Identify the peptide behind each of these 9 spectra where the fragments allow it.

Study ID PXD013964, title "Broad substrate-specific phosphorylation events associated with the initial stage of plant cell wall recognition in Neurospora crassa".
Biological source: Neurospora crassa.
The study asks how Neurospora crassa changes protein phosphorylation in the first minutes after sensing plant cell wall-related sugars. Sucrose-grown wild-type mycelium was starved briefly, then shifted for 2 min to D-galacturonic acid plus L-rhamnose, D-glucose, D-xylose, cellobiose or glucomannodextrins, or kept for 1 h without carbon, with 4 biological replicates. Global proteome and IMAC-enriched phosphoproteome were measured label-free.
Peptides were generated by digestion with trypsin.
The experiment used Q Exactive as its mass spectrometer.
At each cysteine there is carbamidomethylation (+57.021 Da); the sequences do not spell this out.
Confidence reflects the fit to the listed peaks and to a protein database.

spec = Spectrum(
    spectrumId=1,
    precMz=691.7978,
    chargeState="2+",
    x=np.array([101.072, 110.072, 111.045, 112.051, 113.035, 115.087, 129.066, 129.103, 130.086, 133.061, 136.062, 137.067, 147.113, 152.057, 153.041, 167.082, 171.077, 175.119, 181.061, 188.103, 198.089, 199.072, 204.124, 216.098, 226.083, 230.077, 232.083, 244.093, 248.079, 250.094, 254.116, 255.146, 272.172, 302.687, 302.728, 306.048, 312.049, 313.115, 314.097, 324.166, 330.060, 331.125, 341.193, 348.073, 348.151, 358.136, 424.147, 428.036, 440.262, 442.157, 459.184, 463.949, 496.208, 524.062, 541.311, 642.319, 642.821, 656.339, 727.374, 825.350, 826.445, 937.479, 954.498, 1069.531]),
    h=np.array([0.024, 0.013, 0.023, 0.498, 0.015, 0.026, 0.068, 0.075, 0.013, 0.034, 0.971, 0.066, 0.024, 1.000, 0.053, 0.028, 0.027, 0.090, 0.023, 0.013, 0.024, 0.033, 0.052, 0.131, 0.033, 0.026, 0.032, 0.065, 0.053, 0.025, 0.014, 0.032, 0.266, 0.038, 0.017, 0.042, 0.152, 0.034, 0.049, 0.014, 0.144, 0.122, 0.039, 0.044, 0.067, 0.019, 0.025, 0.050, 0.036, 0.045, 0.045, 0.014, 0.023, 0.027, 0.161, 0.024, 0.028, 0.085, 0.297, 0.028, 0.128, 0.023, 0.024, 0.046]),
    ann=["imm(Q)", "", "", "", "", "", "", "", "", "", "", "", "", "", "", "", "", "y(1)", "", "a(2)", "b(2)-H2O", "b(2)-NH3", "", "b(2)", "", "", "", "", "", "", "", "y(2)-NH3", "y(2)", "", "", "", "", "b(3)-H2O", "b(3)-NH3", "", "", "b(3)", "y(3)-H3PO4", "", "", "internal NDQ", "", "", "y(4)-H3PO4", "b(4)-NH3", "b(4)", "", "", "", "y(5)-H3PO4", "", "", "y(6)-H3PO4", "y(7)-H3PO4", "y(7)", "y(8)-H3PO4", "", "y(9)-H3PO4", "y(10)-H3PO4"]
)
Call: TNDQVADTVS(ph)PR [98%]
PTMs: phosphorylation on S10
Calculated monoisotopic mass: 1381.5875 Da
Protein: asparaginase (NCU03768, V5ILF4)

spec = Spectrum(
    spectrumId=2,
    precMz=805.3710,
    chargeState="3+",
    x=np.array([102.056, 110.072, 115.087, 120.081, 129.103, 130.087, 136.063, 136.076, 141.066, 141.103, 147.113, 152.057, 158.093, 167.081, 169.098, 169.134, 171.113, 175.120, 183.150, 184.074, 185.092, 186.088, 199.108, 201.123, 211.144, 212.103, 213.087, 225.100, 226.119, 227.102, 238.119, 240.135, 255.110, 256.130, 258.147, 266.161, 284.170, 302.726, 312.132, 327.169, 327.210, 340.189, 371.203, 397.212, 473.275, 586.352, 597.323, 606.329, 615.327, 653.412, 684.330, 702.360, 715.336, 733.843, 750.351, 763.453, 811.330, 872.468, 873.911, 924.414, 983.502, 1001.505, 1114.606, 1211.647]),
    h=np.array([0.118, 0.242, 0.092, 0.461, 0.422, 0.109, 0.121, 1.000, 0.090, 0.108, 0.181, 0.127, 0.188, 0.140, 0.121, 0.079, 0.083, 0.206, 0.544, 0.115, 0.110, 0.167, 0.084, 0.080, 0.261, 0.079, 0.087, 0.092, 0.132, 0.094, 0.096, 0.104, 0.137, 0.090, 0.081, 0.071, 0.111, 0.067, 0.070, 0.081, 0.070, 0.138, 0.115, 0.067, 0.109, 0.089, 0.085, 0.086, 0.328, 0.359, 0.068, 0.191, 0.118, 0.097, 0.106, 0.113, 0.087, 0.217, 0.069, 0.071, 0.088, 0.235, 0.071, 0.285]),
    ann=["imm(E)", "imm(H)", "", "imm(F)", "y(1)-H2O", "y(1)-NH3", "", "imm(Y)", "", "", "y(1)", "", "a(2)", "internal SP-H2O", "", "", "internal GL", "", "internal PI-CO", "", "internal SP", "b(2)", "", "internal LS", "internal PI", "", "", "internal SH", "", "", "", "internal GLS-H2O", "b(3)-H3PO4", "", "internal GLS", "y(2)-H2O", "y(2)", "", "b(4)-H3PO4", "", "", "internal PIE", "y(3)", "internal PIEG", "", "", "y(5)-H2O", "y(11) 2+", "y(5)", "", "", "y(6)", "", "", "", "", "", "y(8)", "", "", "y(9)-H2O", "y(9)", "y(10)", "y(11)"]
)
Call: NAS(ph)GGQGSSTIYPIEGLSPFSHK [35%]; or NASGGQGSS(ph)TIYPIEGLSPFSHK [20%]; or NASGGQGSST(ph)IYPIEGLSPFSHK [20%]; or NASGGQGS(ph)STIYPIEGLSPFSHK [15%]
The peaks do not settle the modification site.
Protein: Replication protein A subunit (rpa-1, Q1K7R9)

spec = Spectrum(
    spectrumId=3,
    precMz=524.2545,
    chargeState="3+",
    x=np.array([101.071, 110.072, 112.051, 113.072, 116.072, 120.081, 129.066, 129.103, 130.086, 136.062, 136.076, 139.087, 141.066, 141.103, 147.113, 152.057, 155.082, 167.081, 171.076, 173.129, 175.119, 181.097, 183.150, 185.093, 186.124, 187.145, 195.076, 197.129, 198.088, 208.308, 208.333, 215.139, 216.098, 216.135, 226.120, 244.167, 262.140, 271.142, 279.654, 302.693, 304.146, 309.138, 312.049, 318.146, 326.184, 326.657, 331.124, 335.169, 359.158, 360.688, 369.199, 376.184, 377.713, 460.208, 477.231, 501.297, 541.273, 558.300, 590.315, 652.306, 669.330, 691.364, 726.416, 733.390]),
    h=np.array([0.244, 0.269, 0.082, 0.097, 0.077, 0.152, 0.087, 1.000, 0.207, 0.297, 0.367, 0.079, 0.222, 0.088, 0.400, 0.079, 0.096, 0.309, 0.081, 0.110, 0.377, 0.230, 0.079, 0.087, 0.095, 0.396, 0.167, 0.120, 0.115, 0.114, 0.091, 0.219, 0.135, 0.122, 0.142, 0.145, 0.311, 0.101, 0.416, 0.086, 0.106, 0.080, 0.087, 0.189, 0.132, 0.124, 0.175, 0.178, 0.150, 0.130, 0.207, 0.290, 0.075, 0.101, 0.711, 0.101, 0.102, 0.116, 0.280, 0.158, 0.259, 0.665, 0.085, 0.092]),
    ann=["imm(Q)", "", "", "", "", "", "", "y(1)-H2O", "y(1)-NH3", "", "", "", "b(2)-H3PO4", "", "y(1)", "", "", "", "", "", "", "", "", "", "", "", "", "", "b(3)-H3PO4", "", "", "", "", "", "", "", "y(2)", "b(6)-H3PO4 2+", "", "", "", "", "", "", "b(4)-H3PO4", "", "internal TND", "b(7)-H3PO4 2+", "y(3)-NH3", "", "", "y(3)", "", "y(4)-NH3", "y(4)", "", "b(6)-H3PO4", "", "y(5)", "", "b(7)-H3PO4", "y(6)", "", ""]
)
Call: GT(ph)GKTNQITITNDK [90%]; or GTGKT(ph)NQITITNDK [10%]
The peaks do not settle the modification site.
PTMs: phosphorylation on T2
Calculated monoisotopic mass: 1569.7400 Da
Protein: Heat shock 70 kDa protein (hsps-1, Q01233)

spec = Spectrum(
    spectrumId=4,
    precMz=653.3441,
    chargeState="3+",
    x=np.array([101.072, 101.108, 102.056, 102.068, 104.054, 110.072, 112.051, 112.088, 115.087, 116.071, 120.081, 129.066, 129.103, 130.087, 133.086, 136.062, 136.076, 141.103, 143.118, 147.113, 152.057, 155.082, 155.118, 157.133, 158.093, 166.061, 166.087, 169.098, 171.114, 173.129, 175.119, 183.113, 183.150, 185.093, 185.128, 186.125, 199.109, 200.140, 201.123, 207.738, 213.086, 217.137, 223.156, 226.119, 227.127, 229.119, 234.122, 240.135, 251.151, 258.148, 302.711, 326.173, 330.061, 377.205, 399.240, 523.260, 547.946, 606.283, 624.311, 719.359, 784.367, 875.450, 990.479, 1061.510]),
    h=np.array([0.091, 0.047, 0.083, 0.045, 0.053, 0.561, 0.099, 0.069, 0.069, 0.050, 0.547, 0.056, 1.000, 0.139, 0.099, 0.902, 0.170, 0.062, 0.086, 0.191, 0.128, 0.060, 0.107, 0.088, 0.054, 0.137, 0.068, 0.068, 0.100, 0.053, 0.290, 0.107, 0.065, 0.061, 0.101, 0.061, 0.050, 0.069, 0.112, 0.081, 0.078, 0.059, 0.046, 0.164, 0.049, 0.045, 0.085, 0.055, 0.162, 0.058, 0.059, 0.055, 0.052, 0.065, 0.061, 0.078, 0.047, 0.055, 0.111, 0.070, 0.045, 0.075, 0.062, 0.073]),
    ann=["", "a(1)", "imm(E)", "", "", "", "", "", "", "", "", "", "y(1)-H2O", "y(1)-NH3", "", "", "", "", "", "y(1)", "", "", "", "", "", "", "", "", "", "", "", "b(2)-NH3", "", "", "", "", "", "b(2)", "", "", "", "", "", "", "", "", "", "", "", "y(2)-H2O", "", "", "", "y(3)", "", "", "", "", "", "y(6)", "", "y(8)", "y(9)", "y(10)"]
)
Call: KAAIEAANKADGVLNDTEK [90%]
PTMs: none
Calculated monoisotopic mass: 1957.0116 Da
Protein: Iron-sulfur cluster biogenesis chaperone, mitochondrial (hsp70-5, Q7RVX2)

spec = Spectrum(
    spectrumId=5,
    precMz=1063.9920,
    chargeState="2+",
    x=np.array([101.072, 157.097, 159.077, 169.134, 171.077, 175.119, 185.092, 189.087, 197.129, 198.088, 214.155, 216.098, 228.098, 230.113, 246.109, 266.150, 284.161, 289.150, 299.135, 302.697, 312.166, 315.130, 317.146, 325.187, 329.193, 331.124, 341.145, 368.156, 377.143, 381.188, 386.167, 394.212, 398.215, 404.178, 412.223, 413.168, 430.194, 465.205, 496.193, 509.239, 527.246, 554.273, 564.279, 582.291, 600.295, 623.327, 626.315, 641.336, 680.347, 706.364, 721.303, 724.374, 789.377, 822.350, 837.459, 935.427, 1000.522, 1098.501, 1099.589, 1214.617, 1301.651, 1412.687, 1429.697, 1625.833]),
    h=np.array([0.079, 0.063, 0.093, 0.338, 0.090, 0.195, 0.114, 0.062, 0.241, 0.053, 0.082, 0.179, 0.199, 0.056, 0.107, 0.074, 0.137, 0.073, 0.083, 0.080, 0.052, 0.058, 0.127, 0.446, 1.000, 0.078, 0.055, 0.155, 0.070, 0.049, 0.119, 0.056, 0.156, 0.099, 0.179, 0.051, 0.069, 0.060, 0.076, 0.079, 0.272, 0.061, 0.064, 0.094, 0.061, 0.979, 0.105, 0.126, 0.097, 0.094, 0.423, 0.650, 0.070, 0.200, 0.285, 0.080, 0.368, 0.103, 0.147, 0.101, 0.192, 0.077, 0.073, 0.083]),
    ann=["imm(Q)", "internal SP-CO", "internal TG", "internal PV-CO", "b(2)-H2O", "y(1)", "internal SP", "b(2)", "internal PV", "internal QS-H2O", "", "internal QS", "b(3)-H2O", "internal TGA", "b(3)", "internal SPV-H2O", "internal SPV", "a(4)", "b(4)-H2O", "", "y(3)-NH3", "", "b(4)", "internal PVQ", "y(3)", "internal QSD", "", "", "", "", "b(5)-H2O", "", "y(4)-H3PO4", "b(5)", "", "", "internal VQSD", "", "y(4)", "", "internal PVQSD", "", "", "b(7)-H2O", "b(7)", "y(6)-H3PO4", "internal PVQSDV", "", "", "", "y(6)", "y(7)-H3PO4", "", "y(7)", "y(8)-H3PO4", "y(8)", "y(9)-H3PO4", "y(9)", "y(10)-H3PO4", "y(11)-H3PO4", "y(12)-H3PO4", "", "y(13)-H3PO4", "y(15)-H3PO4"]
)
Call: STGASPVQSDVYITPQS(ph)PGR [99%]
PTMs: phosphorylation on S17
Calculated monoisotopic mass: 2125.9681 Da
Protein: Uncharacterized protein (NCU04227, Q1K6U6)

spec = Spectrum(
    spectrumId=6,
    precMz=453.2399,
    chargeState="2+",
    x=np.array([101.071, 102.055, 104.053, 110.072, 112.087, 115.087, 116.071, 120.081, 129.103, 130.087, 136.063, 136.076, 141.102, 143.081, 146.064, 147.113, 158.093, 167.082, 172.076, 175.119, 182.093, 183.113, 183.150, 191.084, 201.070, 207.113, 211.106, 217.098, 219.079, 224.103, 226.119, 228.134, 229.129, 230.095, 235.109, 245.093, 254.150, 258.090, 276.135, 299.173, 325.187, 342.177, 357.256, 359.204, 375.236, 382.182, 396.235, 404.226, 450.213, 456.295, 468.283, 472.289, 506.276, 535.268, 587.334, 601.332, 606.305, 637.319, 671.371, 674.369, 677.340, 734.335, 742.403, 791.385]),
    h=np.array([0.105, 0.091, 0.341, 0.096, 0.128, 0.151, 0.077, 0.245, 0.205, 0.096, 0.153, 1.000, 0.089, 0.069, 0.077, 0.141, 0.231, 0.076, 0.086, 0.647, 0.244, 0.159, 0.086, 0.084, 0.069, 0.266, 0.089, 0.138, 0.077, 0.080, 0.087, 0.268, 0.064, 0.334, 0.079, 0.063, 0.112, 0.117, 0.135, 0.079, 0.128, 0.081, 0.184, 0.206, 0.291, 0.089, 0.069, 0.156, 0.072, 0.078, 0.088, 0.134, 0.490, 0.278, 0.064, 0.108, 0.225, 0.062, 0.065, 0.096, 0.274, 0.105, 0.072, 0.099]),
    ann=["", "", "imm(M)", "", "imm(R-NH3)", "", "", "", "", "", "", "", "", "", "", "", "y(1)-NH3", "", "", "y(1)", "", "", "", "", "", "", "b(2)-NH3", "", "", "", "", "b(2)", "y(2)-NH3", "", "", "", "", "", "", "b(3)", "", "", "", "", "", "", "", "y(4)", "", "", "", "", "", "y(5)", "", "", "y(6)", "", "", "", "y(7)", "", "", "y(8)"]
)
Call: LNAAMSAAR with an M+1 precursor [90%]; or YAADQPLK [10%]
The fragments do not clearly separate these candidates.
PTMs: none
Calculated monoisotopic mass: 903.4596 Da

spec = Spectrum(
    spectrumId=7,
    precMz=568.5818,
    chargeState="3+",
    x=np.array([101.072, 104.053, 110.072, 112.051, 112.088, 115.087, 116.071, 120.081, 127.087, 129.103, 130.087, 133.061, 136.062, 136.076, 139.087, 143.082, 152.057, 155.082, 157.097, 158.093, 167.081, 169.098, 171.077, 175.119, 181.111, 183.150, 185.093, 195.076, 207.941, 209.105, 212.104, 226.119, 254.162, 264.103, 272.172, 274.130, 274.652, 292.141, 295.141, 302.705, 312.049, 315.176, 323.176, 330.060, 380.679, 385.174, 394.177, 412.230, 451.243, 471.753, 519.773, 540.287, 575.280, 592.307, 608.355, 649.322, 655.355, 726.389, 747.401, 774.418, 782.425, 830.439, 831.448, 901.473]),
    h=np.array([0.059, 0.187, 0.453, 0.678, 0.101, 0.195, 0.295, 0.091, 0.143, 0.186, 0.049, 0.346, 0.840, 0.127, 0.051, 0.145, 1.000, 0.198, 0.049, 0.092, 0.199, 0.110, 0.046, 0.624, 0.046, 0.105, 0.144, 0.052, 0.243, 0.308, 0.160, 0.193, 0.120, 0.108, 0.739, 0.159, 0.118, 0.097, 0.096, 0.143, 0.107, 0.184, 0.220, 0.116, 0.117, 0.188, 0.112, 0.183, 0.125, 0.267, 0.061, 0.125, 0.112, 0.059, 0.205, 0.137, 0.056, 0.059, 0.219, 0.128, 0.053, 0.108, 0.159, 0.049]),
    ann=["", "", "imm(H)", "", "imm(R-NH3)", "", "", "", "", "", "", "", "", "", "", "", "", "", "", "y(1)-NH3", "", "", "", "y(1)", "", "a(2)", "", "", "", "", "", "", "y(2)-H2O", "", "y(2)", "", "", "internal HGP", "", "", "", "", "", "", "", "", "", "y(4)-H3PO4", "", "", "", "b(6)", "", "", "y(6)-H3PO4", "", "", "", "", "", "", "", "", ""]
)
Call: LPNGASHGPS(ph)PVAS(ph)PR [85%]
PTMs: phosphorylation on S10 and phosphorylation on S14
Calculated monoisotopic mass: 1702.7230 Da
Protein: Bromo domain-containing protein (NCU09482, Q7SC01)

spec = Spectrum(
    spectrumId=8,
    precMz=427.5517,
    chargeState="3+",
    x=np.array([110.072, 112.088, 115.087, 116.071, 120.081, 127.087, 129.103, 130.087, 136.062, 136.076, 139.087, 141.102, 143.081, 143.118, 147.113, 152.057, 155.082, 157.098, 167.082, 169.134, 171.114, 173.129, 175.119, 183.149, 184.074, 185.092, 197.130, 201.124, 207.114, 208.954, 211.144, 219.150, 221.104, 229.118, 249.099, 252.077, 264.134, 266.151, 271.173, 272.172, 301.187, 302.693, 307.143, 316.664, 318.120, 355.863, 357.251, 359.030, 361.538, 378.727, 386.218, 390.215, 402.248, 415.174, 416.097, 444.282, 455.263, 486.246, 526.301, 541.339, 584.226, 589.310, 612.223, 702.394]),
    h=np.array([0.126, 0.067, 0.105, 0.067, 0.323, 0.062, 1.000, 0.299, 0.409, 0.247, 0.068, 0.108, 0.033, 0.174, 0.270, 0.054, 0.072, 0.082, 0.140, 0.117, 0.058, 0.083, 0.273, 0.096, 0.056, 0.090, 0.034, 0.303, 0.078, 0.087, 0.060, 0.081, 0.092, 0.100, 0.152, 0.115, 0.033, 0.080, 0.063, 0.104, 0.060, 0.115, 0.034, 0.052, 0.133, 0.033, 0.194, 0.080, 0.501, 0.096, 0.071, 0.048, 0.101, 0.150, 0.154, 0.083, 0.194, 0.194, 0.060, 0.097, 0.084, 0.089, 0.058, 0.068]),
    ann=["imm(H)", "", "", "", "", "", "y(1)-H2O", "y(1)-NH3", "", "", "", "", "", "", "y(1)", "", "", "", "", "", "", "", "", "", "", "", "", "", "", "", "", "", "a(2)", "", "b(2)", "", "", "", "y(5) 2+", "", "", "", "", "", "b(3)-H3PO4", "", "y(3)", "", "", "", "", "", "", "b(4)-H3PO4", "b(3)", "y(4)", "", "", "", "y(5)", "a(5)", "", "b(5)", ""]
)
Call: (pyro)-QHS(ph)PVKPSPLK [99%]
PTMs: cyclisation to pyroglutamate on the N-terminus and phosphorylation on S3
Calculated monoisotopic mass: 1279.6326 Da
Protein: Nuclear rim protein 1 (NCU04386, Q7RZ86)

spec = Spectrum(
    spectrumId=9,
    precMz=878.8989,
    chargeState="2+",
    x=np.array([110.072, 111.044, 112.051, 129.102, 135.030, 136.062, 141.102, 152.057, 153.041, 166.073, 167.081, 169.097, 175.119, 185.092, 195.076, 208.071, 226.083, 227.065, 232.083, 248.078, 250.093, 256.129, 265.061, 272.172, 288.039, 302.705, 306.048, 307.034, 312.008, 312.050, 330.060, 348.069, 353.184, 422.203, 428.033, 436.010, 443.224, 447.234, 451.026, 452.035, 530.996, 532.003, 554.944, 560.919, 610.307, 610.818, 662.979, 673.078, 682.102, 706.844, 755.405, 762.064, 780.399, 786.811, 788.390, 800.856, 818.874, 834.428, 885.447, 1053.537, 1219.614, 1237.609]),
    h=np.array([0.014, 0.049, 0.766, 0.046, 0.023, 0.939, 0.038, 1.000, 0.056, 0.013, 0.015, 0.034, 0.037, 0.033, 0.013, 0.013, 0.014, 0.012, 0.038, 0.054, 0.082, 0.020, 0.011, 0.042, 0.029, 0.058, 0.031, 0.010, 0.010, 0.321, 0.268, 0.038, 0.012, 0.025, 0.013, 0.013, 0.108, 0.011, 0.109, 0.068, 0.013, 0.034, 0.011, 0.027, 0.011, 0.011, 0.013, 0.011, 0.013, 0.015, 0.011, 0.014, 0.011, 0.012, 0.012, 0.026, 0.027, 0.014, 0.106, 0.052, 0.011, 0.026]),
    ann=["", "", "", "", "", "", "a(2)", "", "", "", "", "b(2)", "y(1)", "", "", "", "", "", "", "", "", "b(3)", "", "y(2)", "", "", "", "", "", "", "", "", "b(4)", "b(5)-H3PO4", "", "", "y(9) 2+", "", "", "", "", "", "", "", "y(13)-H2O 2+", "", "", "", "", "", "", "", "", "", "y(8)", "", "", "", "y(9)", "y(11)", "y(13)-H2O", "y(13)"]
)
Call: APSPS(ph)PSPAPPSGSSTPR [55%]; or APSPSPS(ph)PAPPSGSSTPR [35%]
The peaks do not settle the modification site.
Protein: DnaJ domain-containing protein (NCU06052, Q7S4Z8)